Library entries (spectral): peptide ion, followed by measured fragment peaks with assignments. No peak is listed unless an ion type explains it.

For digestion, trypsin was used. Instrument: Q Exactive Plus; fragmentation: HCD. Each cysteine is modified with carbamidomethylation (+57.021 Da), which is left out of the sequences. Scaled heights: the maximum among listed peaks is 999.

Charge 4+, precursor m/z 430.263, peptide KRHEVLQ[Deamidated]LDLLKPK
<peaks>
129.102  934 y1-H2O;
130.086  213 y1-NH3;
147.112  307 y1;
201.122  220 internal EV-CO;
215.138  176 internal LQ[Deamidated]-CO;
226.154  330 y2-H2O;
229.117  141 internal EV;
243.133  163 internal LQ[Deamidated];
244.164  999 y2;
325.688  116 b5++;
372.258  255 y3;
382.230  191 b6++;
438.238  110 b7-NH3++;
446.751  435 b7++;
485.343  196 y4;
503.293  168 b8++;
560.806  351 b9++;
650.369  108 b5;
713.455  91 y6;
763.452  90 b6;
892.491  96 b7
</peaks>
Certainty: 99%

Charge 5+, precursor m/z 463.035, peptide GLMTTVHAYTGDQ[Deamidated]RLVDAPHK
<peaks>
171.112  394 b2;
266.160  190 y2-H2O;
284.170  238 y2;
338.180  163 internal TVH;
381.221  283 y3;
452.259  382 y4;
523.788  230 y9-H2O++;
532.792  999 y9++;
570.278  447 y15+++;
618.814  205 y11++;
669.340  248 y12++;
750.871  278 y13++;
786.387  487 y14++;
854.918  176 y15++
</peaks>
Certainty: 95%